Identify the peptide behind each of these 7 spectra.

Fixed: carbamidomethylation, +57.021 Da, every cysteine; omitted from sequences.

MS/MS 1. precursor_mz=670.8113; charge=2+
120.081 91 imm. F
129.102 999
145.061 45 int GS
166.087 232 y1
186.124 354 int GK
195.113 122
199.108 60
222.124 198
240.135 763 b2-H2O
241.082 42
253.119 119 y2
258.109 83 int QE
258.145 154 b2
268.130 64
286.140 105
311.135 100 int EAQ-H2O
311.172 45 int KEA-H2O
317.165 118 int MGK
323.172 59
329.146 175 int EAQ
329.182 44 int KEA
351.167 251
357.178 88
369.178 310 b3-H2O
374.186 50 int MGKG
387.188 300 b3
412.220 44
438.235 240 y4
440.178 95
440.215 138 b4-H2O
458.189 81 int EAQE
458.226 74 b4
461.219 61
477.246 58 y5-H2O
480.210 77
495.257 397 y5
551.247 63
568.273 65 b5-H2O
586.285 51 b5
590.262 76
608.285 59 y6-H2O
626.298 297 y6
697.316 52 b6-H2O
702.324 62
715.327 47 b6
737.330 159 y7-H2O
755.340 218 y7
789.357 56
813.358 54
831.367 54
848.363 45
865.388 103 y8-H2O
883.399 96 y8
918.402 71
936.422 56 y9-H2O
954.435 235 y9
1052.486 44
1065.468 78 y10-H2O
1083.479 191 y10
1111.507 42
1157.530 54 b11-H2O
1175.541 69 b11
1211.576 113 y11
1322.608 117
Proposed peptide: EKEAQEMGKGSF, 99%
Modified residues: none
Monoisotopic mass: 1339.6078 Da
Precursor mass error: +0.2 ppm
Matched intensity: 67%
Bonds covered: 10 of 11
Taxon: Caenorhabditis elegans

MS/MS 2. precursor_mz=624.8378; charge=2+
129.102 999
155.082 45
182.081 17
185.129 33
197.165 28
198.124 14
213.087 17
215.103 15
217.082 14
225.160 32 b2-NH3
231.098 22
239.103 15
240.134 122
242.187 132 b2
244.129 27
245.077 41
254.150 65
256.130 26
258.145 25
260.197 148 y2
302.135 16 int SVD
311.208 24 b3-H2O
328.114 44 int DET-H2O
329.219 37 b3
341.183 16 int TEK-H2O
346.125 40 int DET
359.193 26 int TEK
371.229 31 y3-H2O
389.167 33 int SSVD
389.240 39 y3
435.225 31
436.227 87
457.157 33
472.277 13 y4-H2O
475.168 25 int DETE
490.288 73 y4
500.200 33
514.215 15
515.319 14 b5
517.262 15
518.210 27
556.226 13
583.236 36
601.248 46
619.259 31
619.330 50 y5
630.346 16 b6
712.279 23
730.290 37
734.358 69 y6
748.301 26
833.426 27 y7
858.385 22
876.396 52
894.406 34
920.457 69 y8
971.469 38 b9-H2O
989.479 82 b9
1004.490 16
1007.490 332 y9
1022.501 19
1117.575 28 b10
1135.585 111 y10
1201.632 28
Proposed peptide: LKSSVDETEKL, 99%
Modified residues: none
Monoisotopic mass: 1247.6609 Da
Precursor mass error: +0.1 ppm
Matched intensity: 42%
Bonds covered: 10 of 10
Taxon: Caenorhabditis elegans

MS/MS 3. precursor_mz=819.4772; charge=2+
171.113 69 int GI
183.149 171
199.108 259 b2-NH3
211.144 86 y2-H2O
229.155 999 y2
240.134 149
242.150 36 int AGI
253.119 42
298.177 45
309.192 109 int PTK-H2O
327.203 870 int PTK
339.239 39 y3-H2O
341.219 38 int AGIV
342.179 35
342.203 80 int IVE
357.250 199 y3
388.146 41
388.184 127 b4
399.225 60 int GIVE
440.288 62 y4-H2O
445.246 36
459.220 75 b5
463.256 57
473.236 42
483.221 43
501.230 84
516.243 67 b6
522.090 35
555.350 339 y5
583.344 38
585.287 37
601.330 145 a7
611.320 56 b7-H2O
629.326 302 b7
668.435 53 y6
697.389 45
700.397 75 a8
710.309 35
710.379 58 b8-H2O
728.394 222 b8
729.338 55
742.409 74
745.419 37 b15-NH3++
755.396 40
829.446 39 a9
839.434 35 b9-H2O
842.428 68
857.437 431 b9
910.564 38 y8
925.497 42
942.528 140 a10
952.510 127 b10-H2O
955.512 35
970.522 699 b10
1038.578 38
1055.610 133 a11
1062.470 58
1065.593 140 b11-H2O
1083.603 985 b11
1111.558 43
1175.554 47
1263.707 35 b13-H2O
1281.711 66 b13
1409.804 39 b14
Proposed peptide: KSGDAGIVELIPTKPL, 99%
Modified residues: none
Monoisotopic mass: 1636.9400 Da
Precursor mass error: -0.1 ppm
Matched intensity: 84%
Bonds covered: 10 of 15
Taxon: Caenorhabditis elegans

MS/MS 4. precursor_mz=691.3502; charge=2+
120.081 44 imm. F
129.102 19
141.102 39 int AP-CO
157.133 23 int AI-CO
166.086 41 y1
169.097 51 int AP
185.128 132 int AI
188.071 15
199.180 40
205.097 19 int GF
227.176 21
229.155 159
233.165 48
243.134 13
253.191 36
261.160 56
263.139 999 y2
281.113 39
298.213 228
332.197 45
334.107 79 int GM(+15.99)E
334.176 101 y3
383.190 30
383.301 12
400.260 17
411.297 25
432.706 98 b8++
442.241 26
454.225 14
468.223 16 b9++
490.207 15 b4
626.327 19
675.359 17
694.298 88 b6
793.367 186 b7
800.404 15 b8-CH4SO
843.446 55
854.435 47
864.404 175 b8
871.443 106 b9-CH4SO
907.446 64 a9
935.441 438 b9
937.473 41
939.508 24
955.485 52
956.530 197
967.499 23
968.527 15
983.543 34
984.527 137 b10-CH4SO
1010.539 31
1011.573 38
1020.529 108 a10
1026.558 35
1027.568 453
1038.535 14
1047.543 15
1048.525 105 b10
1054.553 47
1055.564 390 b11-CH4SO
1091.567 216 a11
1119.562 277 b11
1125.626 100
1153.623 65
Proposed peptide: RGM(+15.99)EGFVAAIAPF, 99%
Modified residues: oxidation on M3
Monoisotopic mass: 1380.6860 Da
Precursor mass error: -0.1 ppm
Matched intensity: 65%
Bonds covered: 8 of 12
Taxon: Caenorhabditis elegans

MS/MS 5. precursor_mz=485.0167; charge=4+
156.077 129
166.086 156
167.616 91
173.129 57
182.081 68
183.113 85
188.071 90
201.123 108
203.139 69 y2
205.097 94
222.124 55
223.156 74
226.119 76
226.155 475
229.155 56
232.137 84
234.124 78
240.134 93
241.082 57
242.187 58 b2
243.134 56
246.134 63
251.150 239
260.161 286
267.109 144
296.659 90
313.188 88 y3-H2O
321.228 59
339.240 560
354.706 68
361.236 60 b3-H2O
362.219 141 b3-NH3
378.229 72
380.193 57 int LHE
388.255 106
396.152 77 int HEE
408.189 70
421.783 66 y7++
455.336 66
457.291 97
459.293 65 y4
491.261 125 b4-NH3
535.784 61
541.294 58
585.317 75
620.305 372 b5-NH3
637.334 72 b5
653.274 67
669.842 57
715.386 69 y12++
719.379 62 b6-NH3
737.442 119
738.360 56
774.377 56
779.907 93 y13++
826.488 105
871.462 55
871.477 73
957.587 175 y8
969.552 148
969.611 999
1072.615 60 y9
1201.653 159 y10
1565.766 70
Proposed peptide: KLHEEVEDDRKVKQAL, 99%
Modified residues: none
Monoisotopic mass: 1936.0378 Da
Precursor mass error: -0.0 ppm
Matched intensity: 24%
Bonds covered: 10 of 15
Taxon: Caenorhabditis elegans

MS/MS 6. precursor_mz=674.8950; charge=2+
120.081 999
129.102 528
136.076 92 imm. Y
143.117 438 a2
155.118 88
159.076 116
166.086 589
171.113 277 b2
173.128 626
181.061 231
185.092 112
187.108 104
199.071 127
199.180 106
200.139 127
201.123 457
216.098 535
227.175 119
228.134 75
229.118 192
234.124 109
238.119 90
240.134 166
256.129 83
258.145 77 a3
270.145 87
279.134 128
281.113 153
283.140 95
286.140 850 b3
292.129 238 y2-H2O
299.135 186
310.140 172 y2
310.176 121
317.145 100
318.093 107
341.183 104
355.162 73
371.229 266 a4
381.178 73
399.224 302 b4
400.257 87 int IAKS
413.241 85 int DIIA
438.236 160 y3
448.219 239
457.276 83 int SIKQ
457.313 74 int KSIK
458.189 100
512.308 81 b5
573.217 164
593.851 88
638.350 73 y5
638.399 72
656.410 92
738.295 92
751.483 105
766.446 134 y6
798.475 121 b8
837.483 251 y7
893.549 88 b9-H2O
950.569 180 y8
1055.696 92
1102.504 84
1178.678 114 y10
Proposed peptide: AVDIIAKSIKQY, 99%
Modified residues: none
Monoisotopic mass: 1347.7762 Da
Precursor mass error: -0.6 ppm
Matched intensity: 35%
Bonds covered: 9 of 11
Taxon: Caenorhabditis elegans

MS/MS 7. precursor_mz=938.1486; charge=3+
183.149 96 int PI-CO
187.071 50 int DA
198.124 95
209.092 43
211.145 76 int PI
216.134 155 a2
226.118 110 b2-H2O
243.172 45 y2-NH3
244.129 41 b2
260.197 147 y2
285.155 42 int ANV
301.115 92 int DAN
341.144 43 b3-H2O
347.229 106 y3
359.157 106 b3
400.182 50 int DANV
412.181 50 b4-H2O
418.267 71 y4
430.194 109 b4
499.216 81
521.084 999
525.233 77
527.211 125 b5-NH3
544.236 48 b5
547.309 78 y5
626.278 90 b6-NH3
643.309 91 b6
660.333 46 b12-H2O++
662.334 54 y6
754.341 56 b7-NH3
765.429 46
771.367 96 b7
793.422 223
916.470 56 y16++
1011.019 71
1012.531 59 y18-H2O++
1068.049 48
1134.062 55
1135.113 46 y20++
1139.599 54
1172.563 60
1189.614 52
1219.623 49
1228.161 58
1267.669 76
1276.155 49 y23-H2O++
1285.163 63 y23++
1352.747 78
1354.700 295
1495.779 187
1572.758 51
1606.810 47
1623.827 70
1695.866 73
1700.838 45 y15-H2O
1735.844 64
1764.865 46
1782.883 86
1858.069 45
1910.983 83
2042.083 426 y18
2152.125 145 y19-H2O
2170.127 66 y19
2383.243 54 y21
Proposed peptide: DKDANVQPIIENIRSSEQLDEASKL, 99%
Modified residues: none
Monoisotopic mass: 2811.4250 Da
Precursor mass error: -0.4 ppm
Matched intensity: 49%
Bonds covered: 12 of 24
Taxon: Caenorhabditis elegans

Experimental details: The sample derives from Caenorhabditis elegans. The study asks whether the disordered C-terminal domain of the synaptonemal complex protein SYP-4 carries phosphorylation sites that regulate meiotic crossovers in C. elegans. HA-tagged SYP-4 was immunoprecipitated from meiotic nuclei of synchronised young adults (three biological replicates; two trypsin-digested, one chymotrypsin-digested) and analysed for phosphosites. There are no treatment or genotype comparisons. Cleaved with chymotrypsin.